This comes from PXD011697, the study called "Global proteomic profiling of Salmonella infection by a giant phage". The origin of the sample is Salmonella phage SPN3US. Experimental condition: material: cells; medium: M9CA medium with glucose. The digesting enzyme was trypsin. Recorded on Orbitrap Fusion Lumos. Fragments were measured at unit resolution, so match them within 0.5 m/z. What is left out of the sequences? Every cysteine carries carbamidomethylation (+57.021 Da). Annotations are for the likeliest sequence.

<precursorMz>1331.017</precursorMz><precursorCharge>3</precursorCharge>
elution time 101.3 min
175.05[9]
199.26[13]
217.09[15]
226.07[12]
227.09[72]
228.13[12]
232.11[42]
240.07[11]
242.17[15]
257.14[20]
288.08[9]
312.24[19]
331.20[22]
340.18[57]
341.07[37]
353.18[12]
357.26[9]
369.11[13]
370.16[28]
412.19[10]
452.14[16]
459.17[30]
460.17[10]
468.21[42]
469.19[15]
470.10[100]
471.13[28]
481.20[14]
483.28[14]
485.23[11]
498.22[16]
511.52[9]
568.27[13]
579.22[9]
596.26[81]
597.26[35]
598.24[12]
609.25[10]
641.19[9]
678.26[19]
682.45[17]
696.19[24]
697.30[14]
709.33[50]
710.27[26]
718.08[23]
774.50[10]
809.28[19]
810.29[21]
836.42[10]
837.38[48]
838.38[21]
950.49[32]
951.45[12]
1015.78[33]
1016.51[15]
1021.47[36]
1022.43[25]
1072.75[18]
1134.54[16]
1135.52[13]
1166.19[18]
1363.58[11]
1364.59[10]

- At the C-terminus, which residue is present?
  It is arginine (R).

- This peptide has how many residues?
  37 amino acid residues.

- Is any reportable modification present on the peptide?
  Yes (cyclisation to pyroglutamate on the N-terminus).

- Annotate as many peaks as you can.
  y1 = 175.05; a3 = 226.07; y2 = 232.11; y3 = 331.20; b4 = 369.11; b5-H2O = 452.14; y4 = 459.17; y4 13C = 460.17; b5 = 470.10; b5 13C = 471.13; y5-NH3 = 579.22; y5 = 596.26; y5 13C = 597.26; b7-H2O = 678.26; y12 2+ = 682.45; b7 = 696.19; y6 = 709.33; y6 13C = 710.27; y14 2+ = 774.50; b8 = 809.28; y7 = 837.38; y7 13C = 838.38; y8 = 950.49; y8 13C = 951.45; y19 2+ = 1015.78; y9 = 1021.47; y9 13C = 1022.43; y20 2+ = 1072.75; y10 = 1134.54; y10 13C = 1135.52; y12 = 1363.58; y12 13C = 1364.59

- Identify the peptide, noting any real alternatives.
  [Gln->pyro-Glu]-QAADTPEIQQLQQQVADNPQDAALATQLALQLHQVGR - 99%

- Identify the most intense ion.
  The peak at m/z 470.10 belongs to b5, i.e. the first 5 residues (QAADT), charge 1+.

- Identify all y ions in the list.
  y1, y2, y3, y4, y5, y6, y7, y8, y9, y10, y12, y14, y19 and y20.